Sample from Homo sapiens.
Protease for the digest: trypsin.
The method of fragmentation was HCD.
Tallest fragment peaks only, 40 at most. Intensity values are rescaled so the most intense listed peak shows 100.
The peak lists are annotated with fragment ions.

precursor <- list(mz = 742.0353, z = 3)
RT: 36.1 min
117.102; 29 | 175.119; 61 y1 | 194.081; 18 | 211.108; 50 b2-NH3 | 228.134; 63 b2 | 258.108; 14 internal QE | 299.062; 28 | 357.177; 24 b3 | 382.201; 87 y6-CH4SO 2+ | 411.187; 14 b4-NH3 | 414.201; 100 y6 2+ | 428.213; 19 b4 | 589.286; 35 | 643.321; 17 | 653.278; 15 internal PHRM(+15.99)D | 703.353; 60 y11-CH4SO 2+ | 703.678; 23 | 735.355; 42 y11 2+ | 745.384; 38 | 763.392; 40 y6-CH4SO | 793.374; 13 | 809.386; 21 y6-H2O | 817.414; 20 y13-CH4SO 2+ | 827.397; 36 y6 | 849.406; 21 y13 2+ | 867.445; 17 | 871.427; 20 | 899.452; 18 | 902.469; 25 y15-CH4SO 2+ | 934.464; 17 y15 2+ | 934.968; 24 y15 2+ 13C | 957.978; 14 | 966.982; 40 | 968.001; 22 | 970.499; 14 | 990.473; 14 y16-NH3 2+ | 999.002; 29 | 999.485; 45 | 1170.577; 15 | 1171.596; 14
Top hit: VQEAVLDKWVNDPHRM(+15.99)DR
Confidence in the match: 0.90
Modifications: oxidation on M16; Chemical formula: C95H150N30O30S; Calculated mass: 2223.0855 Da; Matched intensity: 63%; Bond coverage: 7 of 17; Organism: Homo sapiens